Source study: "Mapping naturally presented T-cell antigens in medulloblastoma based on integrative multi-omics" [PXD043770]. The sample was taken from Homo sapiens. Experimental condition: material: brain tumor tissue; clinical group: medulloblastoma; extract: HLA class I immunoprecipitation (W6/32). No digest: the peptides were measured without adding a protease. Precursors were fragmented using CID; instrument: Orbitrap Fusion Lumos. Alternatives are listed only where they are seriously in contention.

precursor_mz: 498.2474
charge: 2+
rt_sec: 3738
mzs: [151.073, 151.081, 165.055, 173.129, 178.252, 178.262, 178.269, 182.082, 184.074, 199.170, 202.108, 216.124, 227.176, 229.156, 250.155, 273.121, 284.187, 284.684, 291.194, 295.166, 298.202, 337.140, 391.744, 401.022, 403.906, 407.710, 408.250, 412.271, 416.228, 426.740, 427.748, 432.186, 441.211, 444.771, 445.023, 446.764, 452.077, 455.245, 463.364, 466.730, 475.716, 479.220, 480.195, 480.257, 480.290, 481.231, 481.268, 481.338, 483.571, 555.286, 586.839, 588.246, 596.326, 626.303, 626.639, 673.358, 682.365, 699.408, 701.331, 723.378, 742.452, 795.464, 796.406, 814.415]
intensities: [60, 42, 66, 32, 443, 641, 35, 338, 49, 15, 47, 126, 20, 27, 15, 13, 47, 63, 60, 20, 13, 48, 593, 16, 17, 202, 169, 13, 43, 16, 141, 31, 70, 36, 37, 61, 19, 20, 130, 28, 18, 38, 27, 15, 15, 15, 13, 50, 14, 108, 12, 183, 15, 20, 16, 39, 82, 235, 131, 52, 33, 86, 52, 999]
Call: ASNPAM[Oxidation]LLY
Conf.: very high, 99%
Modified residues: oxidation on M6; Elemental formula: C44H70N10O14S; Theoretical neutral mass: 994.4794 Da; Precursor error: +0.9 ppm; Matched intensity: 35%; Cleavages seen: 5 of 8; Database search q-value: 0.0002; Protein match: Cysteine-rich protein 2-binding protein (KAT14, Q9H8E8); Measured neutral mass: 994.480 Da
Matched peaks: 182.08 [y1], 295.17 [y2], 408.25 [y3], 555.29 [y4], 723.38 [y6], 273.12 [b3], 441.21 [b5], 588.25 [b6], 701.33 [b7], 814.42 [b8], 796.41 [b8-H2O]